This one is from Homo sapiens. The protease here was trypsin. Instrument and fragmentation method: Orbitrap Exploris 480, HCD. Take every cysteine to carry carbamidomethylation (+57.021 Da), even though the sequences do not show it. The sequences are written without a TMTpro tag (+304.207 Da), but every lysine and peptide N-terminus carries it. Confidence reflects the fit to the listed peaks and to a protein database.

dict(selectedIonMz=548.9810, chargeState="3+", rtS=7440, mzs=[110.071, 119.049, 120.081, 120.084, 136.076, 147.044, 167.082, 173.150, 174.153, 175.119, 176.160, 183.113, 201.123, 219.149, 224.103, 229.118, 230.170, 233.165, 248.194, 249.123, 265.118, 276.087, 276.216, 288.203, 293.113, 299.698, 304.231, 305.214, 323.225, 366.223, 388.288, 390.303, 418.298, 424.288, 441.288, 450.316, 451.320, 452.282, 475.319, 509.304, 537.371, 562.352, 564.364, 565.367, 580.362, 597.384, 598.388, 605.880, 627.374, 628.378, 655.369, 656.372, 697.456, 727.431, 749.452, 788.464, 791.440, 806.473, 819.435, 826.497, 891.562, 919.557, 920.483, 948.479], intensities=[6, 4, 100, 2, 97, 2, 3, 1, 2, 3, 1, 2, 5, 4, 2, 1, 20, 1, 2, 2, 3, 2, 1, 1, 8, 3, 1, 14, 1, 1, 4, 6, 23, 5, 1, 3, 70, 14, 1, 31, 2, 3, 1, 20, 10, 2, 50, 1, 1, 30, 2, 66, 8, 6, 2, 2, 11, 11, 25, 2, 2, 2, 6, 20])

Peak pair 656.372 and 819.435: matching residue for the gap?
The residue matching the gap of 163.063 is tyrosine (Y), residue mass 163.063.

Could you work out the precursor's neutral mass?
Mass (neutral) 1643.921 Da, computed as (m/z − 1.00728) × 3.

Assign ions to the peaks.
451.320 y1; 598.388 y2; 299.698 y2^2; 697.456 y3; 826.497 y4; 452.282 b1; 509.304 b2; 656.372 b3; 819.435 b4; 948.479 b5; 424.288 a1; 628.378 a3; 791.440 a4; 920.483 a5; 201.123 EV-CO internal; 229.118 EV internal; 265.118 YE-CO internal; 293.113 YE internal; 120.081 imm F; 136.076 imm Y; 305.214 whole tag

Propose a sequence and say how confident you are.
FGFYEVFK
Reliability: firm

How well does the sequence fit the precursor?
From the calculated m/z, 548.9809, an error of +0.2 ppm follows.

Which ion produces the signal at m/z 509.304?
At m/z 509.304 the ion is b2, which denotes the first 2 residues (FG), charge 1+.

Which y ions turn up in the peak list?
y1, y2, y3 and y4.

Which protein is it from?
Solute carrier family 25 member 3 (SLC25A3, Q00325), residues 138 to 145.